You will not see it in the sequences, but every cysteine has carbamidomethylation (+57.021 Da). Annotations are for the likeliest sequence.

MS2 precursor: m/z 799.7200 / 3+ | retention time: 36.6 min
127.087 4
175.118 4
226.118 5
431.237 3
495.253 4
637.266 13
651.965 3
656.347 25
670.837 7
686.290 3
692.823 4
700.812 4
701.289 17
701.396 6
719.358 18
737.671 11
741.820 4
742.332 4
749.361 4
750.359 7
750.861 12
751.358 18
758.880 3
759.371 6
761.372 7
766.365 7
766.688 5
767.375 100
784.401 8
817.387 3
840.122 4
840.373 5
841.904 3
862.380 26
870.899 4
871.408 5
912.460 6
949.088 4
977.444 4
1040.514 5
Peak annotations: 175.118 (y1+) | 431.237 (y3+) | 656.347 (y5+) | 784.401 (y6+) | 912.460 (y7+) | 1040.514 (y8+) | 670.837 (y11++) | 719.358 (y12++) | 637.266 (b6+) | 862.380 (b8+) | 870.899 (b16++) | 767.375 (y6-NH3+) | 758.880 (y13-H2O++) | 759.371 (y13-NH3++) | 226.118 (internal-QP) | 495.253 (internal-PPATQ) | 871.408 (b16++ M+1)
Possible sequences:
- GHGEQQPQPPATQQQQPQQQR selected as M+1 | 90%
Chemical formula: C98H154N36O35; Bond coverage: 10 of 20; From protein: Heterogeneous nuclear ribonucleoprotein U (HNRNPU, Q00839); Neutral mass: 2396.138 Da (M+1 peak)

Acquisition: The sample derives from Homo sapiens. The fragmentation method was HCD.